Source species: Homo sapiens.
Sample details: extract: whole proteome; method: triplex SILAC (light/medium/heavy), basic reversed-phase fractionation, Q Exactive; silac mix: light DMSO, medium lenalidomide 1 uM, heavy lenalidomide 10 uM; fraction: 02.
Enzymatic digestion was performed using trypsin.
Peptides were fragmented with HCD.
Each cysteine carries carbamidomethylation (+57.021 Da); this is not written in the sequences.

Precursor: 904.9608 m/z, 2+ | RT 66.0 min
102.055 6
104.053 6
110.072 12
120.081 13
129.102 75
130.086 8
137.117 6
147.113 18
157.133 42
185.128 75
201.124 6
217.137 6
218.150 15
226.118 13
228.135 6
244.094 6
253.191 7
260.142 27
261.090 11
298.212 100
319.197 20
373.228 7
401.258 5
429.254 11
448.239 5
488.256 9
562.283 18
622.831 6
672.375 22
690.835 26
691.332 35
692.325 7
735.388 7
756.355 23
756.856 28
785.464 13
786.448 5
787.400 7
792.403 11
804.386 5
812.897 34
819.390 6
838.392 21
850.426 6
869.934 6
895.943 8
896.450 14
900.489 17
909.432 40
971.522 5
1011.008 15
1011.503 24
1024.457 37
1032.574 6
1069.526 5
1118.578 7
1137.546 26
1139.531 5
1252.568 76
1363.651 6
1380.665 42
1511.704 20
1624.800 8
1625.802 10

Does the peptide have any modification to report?
Modifications to report: none.

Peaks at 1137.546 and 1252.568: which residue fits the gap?
The step is 115.022; aspartate (D) has residue mass 115.027 and matches it.

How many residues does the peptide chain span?
Length: 16 residues.

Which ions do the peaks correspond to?
147.113 is y1, 218.150 is y2, 319.197 is y3, 448.239 is y4, 562.283 is y5, 691.332 is y6, 838.392 is y7, 909.432 is y8, 1024.457 is y9, 1137.546 is y10, 1252.568 is y11, 1380.665 is y12, 690.835 is y12(2+), 1511.704 is y13, 756.355 is y13(2+), 1624.800 is y14, 812.897 is y14(2+), 185.128 is b2, 298.212 is b3, 429.254 is b4, 672.375 is b6, 785.464 is b7, 900.489 is b8, 971.522 is b9, 129.102 is y1-H2O, 130.086 is y1-NH3, 201.124 is y2-NH3, 804.386 is y14-NH3(2+), 157.133 is a2, 401.258 is a4, 896.450 is p-NH3(2+), 244.094 is EN internal, 260.142 is MK internal, 373.228 is LMK internal, 488.256 is LMKD internal, 102.055 is immonium E, 104.053 is immonium M, 120.081 is immonium F, 756.856 is y13(2+) isotope, 1625.802 is y14 isotope

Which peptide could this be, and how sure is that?
1) AILMKDLDAFENETAK [99%]

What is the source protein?
Chromodomain-helicase-DNA-binding protein 1-like (CHD1L, Q86WJ1), residues 292 to 307.